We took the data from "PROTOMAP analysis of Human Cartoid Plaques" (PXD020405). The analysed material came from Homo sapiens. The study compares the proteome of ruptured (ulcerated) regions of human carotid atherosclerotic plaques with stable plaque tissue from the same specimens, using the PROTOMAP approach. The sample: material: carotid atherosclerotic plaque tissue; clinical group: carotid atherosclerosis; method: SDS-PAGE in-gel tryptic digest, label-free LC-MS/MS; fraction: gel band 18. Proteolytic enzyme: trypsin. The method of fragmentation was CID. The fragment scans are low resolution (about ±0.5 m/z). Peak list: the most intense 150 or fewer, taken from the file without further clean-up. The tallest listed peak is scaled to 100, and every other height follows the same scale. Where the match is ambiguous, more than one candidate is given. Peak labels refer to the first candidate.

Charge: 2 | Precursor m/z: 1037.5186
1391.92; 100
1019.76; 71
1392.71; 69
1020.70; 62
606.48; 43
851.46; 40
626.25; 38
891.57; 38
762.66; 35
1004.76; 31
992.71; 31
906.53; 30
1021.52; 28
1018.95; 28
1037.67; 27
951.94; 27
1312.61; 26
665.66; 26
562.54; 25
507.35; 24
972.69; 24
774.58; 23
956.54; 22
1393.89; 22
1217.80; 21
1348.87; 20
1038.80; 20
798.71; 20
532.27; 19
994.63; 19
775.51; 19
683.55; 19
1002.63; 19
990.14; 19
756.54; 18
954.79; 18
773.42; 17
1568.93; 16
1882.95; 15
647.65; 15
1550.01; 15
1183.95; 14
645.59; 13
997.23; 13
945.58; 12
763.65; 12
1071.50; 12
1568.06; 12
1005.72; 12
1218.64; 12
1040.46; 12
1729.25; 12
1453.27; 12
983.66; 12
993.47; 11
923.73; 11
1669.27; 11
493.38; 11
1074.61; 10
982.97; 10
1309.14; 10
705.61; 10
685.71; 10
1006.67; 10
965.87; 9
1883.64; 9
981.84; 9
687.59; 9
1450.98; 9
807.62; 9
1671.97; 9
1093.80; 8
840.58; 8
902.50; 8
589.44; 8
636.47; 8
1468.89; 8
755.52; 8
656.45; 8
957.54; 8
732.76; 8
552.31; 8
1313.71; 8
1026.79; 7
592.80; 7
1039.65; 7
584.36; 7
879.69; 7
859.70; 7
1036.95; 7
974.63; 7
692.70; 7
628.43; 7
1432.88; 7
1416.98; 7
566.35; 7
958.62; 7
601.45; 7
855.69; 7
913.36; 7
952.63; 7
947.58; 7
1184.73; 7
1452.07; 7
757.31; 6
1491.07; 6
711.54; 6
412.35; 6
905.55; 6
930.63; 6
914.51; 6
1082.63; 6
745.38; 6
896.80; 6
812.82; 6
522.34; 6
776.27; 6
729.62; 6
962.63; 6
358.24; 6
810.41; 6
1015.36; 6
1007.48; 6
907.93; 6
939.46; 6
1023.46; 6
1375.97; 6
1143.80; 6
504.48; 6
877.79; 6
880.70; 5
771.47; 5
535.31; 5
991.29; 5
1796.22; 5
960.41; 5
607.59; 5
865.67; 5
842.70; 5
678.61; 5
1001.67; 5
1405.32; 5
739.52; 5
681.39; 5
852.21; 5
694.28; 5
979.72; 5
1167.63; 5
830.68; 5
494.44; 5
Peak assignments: 507.35 is y5 | 606.48 is y6 | 705.61 is y7 | 762.66 is y8 | 891.57 is y9 | 1004.76 is y10 | 1217.80 is y13 | 1391.92 is y14 | 879.69 is y18^2 | 951.94 is y20^2 | 584.36 is b7 | 683.55 is b8 | 1312.61 is b14 | 1468.89 is b16 | 1568.06 is b17 | 589.44 is y6-NH3 | 1143.80 is y12-NH3 | 566.35 is b7-H2O | 665.66 is b8-H2O | 1450.98 is b16-H2O | 1550.01 is b17-H2O | 687.59 is y7-H2O or y14-H2O^2 | 607.59 is y6 isotope | 763.65 is y8 isotope | 1005.72 is y10 isotope | 1218.64 is y13 isotope | 1313.71 is b14 isotope | 1452.07 is b16-H2O isotope
ID: GDSGGPLVC[+71.0371]GGVLEGVVTSGSR (0.90)
Mods: propionamide on C9 | Precursor mass error: +3.2 ppm | Share of listed intensity explained: 27% | Backbone bonds with an ion: 11 of 21 | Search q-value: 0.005 | Protein match: Complement factor D (CFD, P00746) | Location: 206-227 | Residues the ladder does not order: G1-D2, S3-G4, G5-L7, G10-V12, T18-R22